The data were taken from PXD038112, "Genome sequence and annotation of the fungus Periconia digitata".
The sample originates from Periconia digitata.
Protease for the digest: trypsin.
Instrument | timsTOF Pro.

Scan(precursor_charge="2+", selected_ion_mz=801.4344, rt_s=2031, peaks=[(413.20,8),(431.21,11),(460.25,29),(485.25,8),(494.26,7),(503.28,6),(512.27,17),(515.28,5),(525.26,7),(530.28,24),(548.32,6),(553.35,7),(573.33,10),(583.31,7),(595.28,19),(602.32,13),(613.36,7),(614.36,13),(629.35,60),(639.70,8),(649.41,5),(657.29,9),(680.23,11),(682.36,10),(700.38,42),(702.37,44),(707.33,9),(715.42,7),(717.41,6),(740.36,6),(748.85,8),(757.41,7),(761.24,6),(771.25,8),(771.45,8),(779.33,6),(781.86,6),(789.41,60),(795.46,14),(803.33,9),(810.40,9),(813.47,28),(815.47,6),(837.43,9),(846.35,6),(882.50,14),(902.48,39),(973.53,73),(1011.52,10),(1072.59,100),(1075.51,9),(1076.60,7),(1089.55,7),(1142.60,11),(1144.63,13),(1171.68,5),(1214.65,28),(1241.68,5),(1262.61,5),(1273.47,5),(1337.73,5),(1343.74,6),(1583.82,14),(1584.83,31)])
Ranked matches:
1) SIETVVALSEIPTSR, 99%
PTMs: none | Elemental formula: C69H120N18O25 | Calculated monoisotopic mass: 1600.8672 Da | Mass error: -8.1 ppm | Intensity explained: 59% | Backbone bonds with an ion: 8 of 14 | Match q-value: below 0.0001 | Protein: AB hydrolase-1 domain-containing protein (PDIGIT_LOCUS6891, A0A9W4UCT0) | Protein positions: 357-371 | Protein's organism: Periconia digitata | Observed mass: 1600.854 Da
Peak annotations:
- y10, 1072.59
- y9, 973.53
- b6, 629.35
- y7, 789.41
- y6, 702.37
- b7, 700.38
- y8, 902.48
- y4, 460.25
- b8, 813.47
- b5, 530.28
- b5-H2O, 512.27
- b9-H2O, 882.50
- b8-H2O, 795.46
- b4, 431.21
- b10-H2O, 1011.52
- y5, 573.33
- b4-H2O, 413.20
- y11, 1171.68